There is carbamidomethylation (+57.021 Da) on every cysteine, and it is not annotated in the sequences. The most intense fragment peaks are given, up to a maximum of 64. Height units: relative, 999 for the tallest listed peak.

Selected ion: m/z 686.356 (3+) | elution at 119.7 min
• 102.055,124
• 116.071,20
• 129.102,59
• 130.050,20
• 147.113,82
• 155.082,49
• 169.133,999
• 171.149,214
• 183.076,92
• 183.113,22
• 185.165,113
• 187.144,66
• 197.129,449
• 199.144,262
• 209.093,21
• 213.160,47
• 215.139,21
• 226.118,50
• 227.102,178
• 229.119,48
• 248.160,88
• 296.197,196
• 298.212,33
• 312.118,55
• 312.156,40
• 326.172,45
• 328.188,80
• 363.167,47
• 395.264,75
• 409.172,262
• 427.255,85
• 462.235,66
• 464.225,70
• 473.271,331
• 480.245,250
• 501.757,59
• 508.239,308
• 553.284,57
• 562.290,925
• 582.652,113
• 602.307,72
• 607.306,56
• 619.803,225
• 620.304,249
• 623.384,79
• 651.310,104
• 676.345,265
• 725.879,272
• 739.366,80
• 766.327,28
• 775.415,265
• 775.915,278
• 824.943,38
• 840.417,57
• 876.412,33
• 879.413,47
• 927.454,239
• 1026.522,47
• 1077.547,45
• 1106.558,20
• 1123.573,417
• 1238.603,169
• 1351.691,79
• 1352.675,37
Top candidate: [Gln->pyro-Glu]-QAEPVVVLDPVSTHEPQTK (almost certain)
PTMs: cyclisation to pyroglutamate on the N-terminus; Theoretical neutral mass: 2056.0477 Da; Intensity explained: 94%; Bond coverage: 16 of 18; Observed mass: 2056.046 Da; Order not shown by the fragments: Q1-A2, P16-Q17
Peak identities:
  102.055 imm. E
  116.071 y2-NH3++
  129.102 y1-H2O
  147.113 y1
  155.082 a2
  169.133 int PV-CO
  171.149 int VV-CO
  183.076 b2
  185.165 int VL-CO
  197.129 int PV
  199.144 int VV
  209.093 int EP-H2O
  213.160 int VL
  226.118 int PQ
  227.102 int EP
  229.119 int LD
  248.160 y2
  296.197 int PVV
  298.212 int VVV
  312.118 b3
  312.156 int DPV
  326.172 int EPV
  328.188 int VLD
  395.264 int PVVV
  409.172 b4
  427.255 int VVLD
  464.225 y8++
  473.271 y4
  480.245 a5
  508.239 b5
  553.284 y10-H2O++
  562.290 y10++
  582.652 y16+++
  602.307 y5
  607.306 b6
  619.803 y11++
  620.304 y11++ isotope
  651.310 int PVSTHE
  676.345 y12++
  725.879 y13++
  739.366 y6
  775.415 y14++
  775.915 y14++ isotope
  824.943 y15++
  840.417 y7
  927.454 y8
  1026.522 y9
  1106.558 y10-NH3
  1123.573 y10
  1238.603 y11
  1351.691 y12

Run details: The biological source of the sample is Homo sapiens. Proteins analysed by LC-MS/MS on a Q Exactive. The sample: method: Q Exactive, LC-MS/MS. Protease: trypsin. Fragmentation | HCD.